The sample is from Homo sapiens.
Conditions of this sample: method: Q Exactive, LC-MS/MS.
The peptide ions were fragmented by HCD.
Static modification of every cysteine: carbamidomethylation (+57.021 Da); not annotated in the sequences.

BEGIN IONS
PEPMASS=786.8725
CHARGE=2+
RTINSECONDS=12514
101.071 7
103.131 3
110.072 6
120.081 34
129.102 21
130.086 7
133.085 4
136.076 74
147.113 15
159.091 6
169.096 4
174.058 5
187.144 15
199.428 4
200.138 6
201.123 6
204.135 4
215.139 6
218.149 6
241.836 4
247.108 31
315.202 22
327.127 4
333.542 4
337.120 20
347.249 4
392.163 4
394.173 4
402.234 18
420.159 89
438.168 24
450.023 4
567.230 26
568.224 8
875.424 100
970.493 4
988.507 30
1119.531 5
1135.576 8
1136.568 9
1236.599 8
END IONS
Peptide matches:
1. (ac)-MYTFLPDNFSPAK (confidence 99%)
Mods: acetylation on the N-terminus | Calculated mass: 1571.7330 Da | Cleavages seen: 9 of 12 | Protein's organism: Homo sapiens | Neutral mass: 1571.730 Da
Annotated peaks: imm(F) at 120.081; y1-H2O at 129.102; y1-NH3 at 130.086; imm(Y) at 136.076; y1 at 147.113; PA internal at 169.096; b1 at 174.058; y2-H2O at 200.138; y2-NH3 at 201.123; y2 at 218.149; y3 at 315.202; PDN internal at 327.127; b2 at 337.120; y4 at 402.234; b3-H2O at 420.159; b3 at 438.168; b4-H2O at 567.230; y8 at 875.424; y9-H2O at 970.493; y9 at 988.507; y10 at 1135.576